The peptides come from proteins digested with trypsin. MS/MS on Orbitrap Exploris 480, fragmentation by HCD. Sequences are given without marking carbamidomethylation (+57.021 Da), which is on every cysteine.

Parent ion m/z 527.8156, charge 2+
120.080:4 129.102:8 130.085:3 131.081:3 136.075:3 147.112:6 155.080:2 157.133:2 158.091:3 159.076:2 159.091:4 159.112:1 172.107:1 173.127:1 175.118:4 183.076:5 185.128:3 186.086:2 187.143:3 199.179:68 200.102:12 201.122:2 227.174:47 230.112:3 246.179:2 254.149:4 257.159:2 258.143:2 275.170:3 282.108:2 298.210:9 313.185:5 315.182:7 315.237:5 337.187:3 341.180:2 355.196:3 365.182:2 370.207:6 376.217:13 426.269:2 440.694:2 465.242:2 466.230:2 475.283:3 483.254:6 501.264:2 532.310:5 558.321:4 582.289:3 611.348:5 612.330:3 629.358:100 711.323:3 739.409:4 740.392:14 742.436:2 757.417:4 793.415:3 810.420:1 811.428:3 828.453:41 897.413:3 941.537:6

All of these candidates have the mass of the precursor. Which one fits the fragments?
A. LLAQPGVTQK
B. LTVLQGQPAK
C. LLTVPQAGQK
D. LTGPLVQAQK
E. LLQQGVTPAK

The answer is LLAQPGVTQK, option A.

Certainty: secure, 99%
Ions assigned:
y1	147.11
y2	275.17
y3	376.22
y4	475.28
y5	532.31
y6	629.36
y6^2	315.18
y7	757.42
y8	828.45
y9	941.54
b2	227.17
b3	298.21
b4	426.27
y1-H2O	129.10
y1-NH3	130.09
y2-H2O	257.16
y2-NH3	258.14
y6-H2O	611.35
y6-NH3	612.33
y7-H2O	739.41
y7-NH3	740.39
y7-H2O^2	370.21
y8-NH3	811.43
a2	199.18
int. PG	155.08
int. LA-CO	157.13
int. AQ-CO	172.11
int. VT-CO	173.13
int. LA	185.13
int. AQ	200.10
int. VT	201.12
int. TQ	230.11
int. PGV	254.15
int. LAQ	313.19
int. PGVT	355.20
int. PGVTQ	483.25